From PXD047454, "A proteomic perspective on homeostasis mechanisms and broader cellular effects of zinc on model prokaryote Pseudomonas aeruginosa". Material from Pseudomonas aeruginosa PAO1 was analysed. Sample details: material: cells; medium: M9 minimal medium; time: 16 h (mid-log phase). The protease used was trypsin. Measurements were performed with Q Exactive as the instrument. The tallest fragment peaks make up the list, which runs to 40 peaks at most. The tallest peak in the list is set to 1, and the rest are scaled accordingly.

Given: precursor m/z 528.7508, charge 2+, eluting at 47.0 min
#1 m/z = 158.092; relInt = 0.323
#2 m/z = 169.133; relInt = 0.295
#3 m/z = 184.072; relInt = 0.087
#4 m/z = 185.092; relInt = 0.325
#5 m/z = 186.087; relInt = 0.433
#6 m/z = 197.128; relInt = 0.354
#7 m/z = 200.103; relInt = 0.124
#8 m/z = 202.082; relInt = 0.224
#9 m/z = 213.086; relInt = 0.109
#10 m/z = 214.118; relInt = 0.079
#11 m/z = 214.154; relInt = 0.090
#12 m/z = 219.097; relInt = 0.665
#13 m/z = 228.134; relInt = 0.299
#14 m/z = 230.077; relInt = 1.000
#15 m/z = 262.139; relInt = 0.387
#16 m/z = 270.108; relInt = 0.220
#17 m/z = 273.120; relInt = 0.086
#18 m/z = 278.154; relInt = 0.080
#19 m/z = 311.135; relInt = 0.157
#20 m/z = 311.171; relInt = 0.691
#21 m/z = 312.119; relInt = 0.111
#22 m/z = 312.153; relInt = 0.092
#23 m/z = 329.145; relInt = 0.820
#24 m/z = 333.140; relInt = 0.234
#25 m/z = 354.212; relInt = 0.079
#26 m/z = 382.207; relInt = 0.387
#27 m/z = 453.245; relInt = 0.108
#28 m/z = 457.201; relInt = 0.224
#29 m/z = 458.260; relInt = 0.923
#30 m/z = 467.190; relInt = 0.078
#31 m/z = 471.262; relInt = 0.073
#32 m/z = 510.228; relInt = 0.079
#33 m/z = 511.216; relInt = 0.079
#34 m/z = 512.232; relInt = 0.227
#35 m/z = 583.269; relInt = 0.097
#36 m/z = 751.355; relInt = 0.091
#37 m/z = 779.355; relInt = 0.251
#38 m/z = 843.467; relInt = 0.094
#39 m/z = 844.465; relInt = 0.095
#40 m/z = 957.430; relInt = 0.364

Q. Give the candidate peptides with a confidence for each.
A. NDVQAPVNAE, high, 99%

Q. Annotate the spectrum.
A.
- 202.082: a2
- 219.097: y2
- 230.077: b2
- 311.135: b3-H2O
- 311.171: int(PVN)
- 312.119: b3-NH3
- 329.145: b3
- 333.140: y3
- 382.207: int(APVN)
- 457.201: b4
- 510.228: b5-H2O
- 511.216: b5-NH3
- 512.232: y5-NH3
- 583.269: y6-NH3

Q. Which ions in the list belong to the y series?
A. y2 and y3.

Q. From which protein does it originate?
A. Probable malate:quinone oxidoreductase 2 (mqo2, Q9HVF1), residues 498 to 507.

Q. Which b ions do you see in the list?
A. b2, b3 and b4.